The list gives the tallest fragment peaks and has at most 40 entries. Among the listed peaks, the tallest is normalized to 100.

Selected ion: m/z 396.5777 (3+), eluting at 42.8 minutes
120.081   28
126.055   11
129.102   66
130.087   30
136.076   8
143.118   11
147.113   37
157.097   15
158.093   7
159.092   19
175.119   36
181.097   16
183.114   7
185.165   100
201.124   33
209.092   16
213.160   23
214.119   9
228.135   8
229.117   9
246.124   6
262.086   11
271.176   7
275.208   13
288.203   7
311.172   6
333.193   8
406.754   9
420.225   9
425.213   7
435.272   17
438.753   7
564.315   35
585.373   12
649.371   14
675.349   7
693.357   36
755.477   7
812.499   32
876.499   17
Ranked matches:
1. VIVGGLNM(+15.99)IKK | secure, 99%
Mods: oxidation on M8
Molecular formula: C53H98N14O14S
Calculated monoisotopic mass: 1186.7108 Da
Error: +0.4 ppm
Bond coverage: 5 of 10
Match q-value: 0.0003
Source protein: Large ribosomal subunit protein uL24 (rplX, Q73PM1)
Taxon: Treponema denticola
Precursor neutral mass: 1186.711 Da
Order not fixed by the main ion series: V1-I2, G4-L6, N7-I9
Marked peaks: a2 at 185.165, y1-H2O at 129.102, y1 at 147.113, y8-CH4SO at 812.499, y1-NH3 at 130.087, b2 at 213.160, y8 at 876.499, y5 at 649.371, y2 at 275.208, y5-CH4SO at 585.373, y8-CH4SO++ at 406.754, int(VGG) at 214.119, int(GGL) at 228.135, y7-CH4SO at 755.477, y8++ at 438.753

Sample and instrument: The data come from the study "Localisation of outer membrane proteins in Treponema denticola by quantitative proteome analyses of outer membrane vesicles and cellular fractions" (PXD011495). The biological material was derived from Treponema denticola ATCC 35405. The sample: strain: ATCC 35405. The enzyme used for digestion was trypsin. Mass spectrometer: Q Exactive. Fragmentation method: HCD.